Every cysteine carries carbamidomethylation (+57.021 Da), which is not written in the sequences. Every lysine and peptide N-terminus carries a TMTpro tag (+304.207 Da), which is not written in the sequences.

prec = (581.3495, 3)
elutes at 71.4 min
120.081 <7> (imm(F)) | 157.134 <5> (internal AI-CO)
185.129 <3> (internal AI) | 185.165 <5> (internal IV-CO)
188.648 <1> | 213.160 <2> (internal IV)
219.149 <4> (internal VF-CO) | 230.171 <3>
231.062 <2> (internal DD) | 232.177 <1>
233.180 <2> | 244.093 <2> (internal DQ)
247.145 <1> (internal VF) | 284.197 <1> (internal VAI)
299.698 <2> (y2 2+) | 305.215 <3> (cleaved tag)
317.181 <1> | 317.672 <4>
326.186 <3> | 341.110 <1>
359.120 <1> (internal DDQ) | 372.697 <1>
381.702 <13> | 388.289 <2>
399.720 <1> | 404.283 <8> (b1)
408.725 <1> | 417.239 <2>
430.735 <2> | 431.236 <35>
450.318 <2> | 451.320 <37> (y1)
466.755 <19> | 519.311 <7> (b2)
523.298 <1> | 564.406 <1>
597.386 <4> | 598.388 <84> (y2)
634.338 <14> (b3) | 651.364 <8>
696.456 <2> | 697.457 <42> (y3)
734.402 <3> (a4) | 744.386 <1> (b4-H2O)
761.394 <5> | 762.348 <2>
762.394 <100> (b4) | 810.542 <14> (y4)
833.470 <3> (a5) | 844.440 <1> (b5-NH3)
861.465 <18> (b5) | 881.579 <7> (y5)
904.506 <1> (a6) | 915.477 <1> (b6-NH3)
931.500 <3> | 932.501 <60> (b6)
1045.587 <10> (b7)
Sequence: VDDQVAIVFK (firm, 99%)
Modified residues: only the fixed ones
Chemical formula: C68[13C]14H134N14[15N]4O22
Calculated monoisotopic mass: 1741.0271 Da
Mass error: -0.3 ppm
Cleavages seen: 9 of 9
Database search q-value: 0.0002
Protein's organism: Mus musculus
Precursor neutral mass: 1741.027 Da
Residues the ladder does not order: none

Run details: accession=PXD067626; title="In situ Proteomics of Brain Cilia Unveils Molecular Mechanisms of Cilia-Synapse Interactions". Material from Mus musculus was analysed. Protease for the digest: trypsin. Acquired with HCD fragmentation.